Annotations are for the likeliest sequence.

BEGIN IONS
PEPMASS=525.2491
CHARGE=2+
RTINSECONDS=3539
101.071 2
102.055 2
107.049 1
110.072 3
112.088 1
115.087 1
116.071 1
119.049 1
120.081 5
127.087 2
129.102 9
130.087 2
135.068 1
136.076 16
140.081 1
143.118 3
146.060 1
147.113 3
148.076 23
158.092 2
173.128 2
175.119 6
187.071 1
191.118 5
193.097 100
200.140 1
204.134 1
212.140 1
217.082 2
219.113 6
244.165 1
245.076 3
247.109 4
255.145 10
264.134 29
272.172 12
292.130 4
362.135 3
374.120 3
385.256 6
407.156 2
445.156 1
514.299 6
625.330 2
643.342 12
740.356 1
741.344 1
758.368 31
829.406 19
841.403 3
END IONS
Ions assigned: y1 +R = 175.119, y2 +P = 272.172, y3 +I = 385.256, y4 +E = 514.299, y5 +E = 643.342, y6 +D = 758.368, y7 +A = 829.406, b2 +[+57.0215]-YA = 292.130, b3 +D = 407.156, y1-NH3 = 158.092, y2-NH3 = 255.145, y5-H2O = 625.330, y6-H2O = 740.356, y6-NH3 = 741.344, a1 = 193.097, a2 = 264.134, internal AD = 187.071, internal DE-CO = 217.082, internal DE = 245.076, internal DEE = 374.120, internal ADEE = 445.156, Imm-E = 102.055, Imm-R-NH3 = 112.088, Imm-Y = 136.076
First choice: [+57.0215]-YADEEIPR
Assignment confidence: 85%
Mods: carbamidomethylation on the N-terminus
Formula: C45H68N12O17
Calculated mass: 1048.4825 Da
Precursor mass error: +1.1 ppm
Organism: Homo sapiens
Precursor neutral mass: 1048.484 Da
Order not fixed by the main ion series: none

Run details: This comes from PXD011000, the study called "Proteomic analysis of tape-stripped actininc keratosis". Species sampled: Homo sapiens. Sample conditions: material: skin stratum corneum (tape strip); clinical group: actinic keratosis lesion. The sample was digested using trypsin. Acquisition details: instrument Q Exactive, fragmentation HCD.